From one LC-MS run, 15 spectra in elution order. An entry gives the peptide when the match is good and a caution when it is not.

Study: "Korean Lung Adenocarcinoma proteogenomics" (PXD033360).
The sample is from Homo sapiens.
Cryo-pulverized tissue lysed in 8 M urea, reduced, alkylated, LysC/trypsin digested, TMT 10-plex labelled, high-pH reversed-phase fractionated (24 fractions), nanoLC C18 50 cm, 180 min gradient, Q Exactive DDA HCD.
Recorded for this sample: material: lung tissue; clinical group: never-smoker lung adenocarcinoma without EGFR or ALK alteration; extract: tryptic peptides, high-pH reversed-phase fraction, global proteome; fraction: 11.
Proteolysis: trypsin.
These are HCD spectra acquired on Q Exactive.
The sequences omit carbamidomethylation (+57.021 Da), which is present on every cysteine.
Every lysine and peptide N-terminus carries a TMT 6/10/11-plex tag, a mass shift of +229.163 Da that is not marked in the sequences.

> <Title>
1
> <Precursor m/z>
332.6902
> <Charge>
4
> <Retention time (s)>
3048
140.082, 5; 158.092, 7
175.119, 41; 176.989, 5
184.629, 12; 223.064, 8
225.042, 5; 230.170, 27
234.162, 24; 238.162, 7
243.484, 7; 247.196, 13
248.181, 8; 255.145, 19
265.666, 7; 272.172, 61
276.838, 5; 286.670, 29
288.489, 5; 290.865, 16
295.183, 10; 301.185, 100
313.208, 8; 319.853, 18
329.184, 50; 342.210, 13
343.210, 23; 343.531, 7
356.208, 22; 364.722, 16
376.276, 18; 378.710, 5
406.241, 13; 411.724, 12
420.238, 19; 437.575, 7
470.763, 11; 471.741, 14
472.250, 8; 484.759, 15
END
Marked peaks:
| m/z | ion |
|---|---|
| 175.119 | y1 |
| 272.172 | y2 |
| 343.210 | y3 |
| 472.250 | y4 |
| 378.710 | y6 2+ |
| 471.741 | y8 2+ |
| 286.670 | b3 2+ |
| 364.722 | b4 2+ |
| 243.484 | b4 3+ |
| 329.184 | b6 3+ |
| 158.092 | y1-NH3 |
| 255.145 | y2-NH3 |
| 356.208 | b4-NH3 2+ |
| 420.238 | b5-NH3 2+ |
| 484.759 | b6-NH3 2+ |
| 230.170 | tag ion |
Possible identities: {"RADRQEAPR": "almost certain, 98%"}
Molecular formula: C51[13C]4H95N20[15N]O17 | Bond coverage: 7 of 8 | Protein match: 3'-5' exoribonuclease HELZ2 (HELZ2, Q9BYK8) | Protein positions: 2303-2311

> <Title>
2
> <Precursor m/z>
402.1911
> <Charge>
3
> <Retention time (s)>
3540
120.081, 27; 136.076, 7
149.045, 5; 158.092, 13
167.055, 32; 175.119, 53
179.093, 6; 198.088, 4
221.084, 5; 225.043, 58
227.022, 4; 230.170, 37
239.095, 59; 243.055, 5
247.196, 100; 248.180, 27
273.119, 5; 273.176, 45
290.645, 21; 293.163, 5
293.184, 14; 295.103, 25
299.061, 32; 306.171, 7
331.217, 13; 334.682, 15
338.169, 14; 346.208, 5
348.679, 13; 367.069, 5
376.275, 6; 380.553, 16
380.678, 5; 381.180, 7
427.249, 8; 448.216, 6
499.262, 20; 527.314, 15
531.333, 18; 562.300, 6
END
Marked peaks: -
Possible identities: no peptide assigned

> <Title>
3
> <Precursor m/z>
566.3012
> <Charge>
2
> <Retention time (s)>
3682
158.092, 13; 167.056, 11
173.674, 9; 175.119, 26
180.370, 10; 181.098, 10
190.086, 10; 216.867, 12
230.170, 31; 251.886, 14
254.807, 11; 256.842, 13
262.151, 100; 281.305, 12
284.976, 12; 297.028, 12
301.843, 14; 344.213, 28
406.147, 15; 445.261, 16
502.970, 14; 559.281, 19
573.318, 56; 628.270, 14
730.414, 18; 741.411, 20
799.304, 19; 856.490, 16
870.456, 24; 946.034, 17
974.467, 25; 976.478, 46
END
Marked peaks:
| m/z | ion |
|---|---|
| 175.119 | y1 |
| 262.151 | y2 |
| 559.281 | y5 |
| 344.213 | b1 |
| 445.261 | b2 |
| 573.318 | b3 |
| 741.411 | b5 |
| 870.456 | b6 |
| 158.092 | y1-NH3 |
| 230.170 | tag ion |
Possible identities: {"NTQPAESR": "highly likely, 85%"}
Molecular formula: C43[13C]4H79N14[15N]O17 | Bond coverage: 6 of 7 | Protein match: SLAM family member 5 (CD84, Q9UIB8) | Protein positions: 287-294

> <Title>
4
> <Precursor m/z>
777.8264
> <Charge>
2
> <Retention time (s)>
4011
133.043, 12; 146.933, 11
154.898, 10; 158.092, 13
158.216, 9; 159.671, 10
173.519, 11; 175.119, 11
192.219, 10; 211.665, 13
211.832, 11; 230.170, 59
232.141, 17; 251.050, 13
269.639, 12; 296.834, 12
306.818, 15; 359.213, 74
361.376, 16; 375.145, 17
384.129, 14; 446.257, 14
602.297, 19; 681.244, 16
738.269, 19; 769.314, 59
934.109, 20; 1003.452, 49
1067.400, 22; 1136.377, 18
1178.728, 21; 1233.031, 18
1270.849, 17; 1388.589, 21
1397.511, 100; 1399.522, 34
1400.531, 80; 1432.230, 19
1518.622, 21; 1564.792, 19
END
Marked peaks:
| m/z | ion |
|---|---|
| 175.119 | y1 |
| 232.141 | y2 |
| 681.244 | y5 |
| 738.269 | y6 |
| 1067.400 | y9 |
| 359.213 | b1 |
| 602.297 | b3 |
| 1003.452 | b7 |
| 158.092 | y1-NH3 |
| 375.145 | y3-NH3 |
| 769.314 | precursor-NH3 2+ |
| 133.043 | imm(C(cam)) |
| 230.170 | tag ion |
Possible identities: {"EENNTGECCGR": "highly likely, 95%"}
Molecular formula: C55[13C]4H96N19[15N]O25S2 | Bond coverage: 8 of 10 | Protein match: von Willebrand factor (VWF, P04275) | Protein positions: 2633-2643

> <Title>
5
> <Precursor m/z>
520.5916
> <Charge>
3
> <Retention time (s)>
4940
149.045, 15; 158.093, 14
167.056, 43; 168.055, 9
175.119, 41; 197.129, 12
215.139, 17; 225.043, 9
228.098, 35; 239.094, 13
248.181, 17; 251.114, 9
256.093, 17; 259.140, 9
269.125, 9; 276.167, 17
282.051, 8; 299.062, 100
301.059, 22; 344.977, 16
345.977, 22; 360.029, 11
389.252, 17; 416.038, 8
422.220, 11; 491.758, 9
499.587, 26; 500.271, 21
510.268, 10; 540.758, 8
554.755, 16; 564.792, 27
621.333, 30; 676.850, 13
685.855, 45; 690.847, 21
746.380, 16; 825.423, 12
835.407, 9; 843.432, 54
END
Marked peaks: -
Possible identities: none found

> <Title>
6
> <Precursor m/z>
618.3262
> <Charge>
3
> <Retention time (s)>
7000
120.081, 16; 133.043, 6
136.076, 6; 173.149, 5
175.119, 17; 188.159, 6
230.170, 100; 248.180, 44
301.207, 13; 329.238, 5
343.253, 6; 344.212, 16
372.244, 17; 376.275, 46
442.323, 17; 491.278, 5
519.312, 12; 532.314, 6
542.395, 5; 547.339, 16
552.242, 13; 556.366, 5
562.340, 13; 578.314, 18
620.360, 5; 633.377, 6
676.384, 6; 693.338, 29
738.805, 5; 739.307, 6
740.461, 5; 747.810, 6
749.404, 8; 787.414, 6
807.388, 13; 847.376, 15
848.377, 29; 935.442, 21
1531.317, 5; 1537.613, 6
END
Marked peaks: -
Possible identities: no reliable match

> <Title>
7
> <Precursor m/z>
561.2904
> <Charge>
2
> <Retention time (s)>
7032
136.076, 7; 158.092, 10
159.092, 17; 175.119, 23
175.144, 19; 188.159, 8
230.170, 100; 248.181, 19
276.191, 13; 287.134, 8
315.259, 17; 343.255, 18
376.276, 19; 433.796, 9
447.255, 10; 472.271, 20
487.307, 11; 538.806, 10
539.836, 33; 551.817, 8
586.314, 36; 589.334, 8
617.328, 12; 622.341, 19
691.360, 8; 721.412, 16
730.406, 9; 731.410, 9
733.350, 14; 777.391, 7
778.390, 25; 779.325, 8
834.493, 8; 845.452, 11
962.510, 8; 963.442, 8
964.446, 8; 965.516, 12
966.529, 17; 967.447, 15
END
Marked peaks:
| m/z | ion |
|---|---|
| 175.119 | y1 |
| 779.325 | y6 |
| 343.255 | b1 |
| 617.328 | b3 |
| 158.092 | y1-NH3 |
| 315.259 | a1 |
| 589.334 | a3 |
| 159.092 | imm(W) |
| 230.170 | tag ion |
Possible identities: {"LNCWGSR": "less likely, 25%"}
Likely also present: AGNNM[+15.9949]LLVGVHGPR/3 at m/z 560.64, with b3 472.271, b4 586.314, y6 622.341, y7 721.412, b5 733.350, y8 834.493

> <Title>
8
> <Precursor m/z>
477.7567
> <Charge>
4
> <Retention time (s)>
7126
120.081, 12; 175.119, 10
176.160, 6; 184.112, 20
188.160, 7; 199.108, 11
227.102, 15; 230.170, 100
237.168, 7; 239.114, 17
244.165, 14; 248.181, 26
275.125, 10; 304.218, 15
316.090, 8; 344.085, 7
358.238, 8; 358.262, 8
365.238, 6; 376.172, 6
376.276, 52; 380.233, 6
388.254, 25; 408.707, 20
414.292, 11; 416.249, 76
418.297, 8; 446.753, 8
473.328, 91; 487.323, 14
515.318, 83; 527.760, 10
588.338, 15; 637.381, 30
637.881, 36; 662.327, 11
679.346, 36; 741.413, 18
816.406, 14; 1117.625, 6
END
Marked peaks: -
Possible identities: unidentified

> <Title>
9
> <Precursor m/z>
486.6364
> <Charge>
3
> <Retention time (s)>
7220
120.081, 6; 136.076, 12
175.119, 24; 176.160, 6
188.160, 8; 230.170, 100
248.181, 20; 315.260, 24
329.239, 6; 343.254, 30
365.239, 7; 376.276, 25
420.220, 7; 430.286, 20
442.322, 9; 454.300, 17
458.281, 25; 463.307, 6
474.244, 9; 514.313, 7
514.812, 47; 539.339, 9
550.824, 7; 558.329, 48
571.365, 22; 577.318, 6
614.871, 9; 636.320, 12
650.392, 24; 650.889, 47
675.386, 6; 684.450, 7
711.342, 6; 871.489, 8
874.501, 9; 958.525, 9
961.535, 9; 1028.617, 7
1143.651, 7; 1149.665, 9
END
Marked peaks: -
Possible identities: unknown

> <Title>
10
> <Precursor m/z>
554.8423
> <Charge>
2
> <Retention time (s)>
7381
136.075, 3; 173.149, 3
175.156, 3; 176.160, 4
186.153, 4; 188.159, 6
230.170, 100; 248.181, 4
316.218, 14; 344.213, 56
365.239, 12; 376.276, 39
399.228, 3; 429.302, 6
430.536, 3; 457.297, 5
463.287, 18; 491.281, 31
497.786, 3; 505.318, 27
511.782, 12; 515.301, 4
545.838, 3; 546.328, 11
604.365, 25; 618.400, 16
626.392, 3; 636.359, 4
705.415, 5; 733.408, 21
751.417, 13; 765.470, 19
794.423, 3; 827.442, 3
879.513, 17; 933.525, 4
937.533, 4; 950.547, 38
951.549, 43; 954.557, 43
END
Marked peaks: -
Possible identities: none found

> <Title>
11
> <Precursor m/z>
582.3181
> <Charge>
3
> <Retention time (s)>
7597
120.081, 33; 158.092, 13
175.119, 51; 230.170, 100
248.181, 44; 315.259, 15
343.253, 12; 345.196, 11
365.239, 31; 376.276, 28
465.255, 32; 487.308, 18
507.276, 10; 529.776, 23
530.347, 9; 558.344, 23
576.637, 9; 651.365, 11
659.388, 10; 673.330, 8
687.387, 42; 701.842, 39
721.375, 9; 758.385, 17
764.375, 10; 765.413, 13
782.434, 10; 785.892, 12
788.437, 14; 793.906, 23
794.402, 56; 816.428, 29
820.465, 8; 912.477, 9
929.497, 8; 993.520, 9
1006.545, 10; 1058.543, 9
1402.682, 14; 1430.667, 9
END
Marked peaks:
| m/z | ion |
|---|---|
| 175.119 | y1 |
| 1058.543 | y9 |
| 529.776 | y9 2+ |
| 673.330 | y12 2+ |
| 1402.682 | y13 |
| 701.842 | y13 2+ |
| 343.253 | b1 |
| 558.344 | b4 |
| 687.387 | b5 |
| 158.092 | y1-NH3 |
| 315.259 | a1 |
| 530.347 | a4 |
| 659.388 | a5 |
| 576.637 | precursor-NH3 3+ |
| 230.170 | tag ion |
Possible identities: {"LGASEGTINQEIQR": "less likely, 35%"}

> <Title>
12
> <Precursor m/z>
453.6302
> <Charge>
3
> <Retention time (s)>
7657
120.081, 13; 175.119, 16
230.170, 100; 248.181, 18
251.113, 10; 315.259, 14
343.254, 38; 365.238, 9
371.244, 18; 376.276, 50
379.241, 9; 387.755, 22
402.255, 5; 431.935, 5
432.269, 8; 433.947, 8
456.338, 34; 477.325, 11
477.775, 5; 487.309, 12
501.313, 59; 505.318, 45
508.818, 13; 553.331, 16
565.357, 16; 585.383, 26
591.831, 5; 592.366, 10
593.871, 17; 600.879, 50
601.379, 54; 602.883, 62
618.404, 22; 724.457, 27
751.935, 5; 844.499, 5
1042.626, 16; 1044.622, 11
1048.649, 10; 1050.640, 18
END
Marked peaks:
| m/z | ion |
|---|---|
| 376.276 | y1 |
| 505.318 | y2 |
| 618.404 | y3 |
| 387.755 | y4 2+ |
| 508.818 | y6 2+ |
| 343.254 | b1 |
| 456.338 | b2 |
| 585.383 | b3 |
| 371.244 | b4 2+ |
| 487.309 | y2-H2O |
| 601.379 | y3-NH3 |
| 379.241 | y4-NH3 2+ |
| 724.457 | b4-NH3 |
| 315.259 | a1 |
| 230.170 | tag ion |
Possible identities: {"ILERLEK": "about even, 45%", "LLERLEK": "about even, 45%"}
Leucine and isoleucine cannot be told apart here.

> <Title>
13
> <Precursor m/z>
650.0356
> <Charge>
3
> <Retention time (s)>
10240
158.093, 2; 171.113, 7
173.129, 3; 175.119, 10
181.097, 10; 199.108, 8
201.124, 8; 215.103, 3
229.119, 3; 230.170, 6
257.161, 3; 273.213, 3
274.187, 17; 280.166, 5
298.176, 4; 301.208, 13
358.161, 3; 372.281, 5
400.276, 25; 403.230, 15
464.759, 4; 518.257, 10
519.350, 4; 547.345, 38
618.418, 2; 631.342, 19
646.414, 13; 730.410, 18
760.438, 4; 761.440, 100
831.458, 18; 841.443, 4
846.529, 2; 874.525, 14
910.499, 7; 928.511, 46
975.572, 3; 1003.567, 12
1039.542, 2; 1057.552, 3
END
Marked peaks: -
Possible identities: no reliable match

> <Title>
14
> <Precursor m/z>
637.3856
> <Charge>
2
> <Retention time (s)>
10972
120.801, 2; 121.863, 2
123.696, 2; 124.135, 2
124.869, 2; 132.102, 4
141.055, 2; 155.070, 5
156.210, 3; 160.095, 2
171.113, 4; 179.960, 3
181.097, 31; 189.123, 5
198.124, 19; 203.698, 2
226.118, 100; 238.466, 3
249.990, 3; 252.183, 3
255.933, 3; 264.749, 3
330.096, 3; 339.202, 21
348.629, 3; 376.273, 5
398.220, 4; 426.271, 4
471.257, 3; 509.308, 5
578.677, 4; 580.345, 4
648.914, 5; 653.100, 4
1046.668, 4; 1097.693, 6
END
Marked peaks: -
Possible identities: no confident match

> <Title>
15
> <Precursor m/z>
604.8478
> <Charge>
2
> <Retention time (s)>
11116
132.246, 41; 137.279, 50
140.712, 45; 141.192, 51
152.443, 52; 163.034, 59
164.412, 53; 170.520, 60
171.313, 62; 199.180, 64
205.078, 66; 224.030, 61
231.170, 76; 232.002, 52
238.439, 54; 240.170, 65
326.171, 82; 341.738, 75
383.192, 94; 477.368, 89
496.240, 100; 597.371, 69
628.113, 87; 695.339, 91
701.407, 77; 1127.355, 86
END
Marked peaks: -
Possible identities: none found